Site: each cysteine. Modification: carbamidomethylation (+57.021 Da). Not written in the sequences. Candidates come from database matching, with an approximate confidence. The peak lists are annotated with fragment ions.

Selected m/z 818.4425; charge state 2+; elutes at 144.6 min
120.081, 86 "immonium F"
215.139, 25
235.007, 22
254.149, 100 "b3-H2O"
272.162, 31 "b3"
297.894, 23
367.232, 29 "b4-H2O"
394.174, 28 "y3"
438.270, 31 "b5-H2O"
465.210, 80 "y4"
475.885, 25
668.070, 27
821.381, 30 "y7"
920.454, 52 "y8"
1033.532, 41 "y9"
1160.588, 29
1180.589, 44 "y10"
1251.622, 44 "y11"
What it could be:
- ASILAFLVNELACSK	0.99
Chemical formula: C73H122N18O22S
Calculated mass: 1634.8702 Da
Bonds covered: 8 of 14
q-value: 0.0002
Organism: Mus musculus
Stretches of unproven order: A1-I3, N9-L11, C13-K15

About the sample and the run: Origin (species): Mus musculus. Recorded for this sample: strain: E14 embryonic stem cells; material: nuclear extract; genotype: endogenous N-terminal FLAG-HA-tagged Kat6b; treatment: FLAG affinity purification, bait KAT6B; extract: anti-FLAG pull-down eluate, in-gel trypsin digest. Digested with trypsin. Measured on Orbitrap Fusion Lumos (HCD).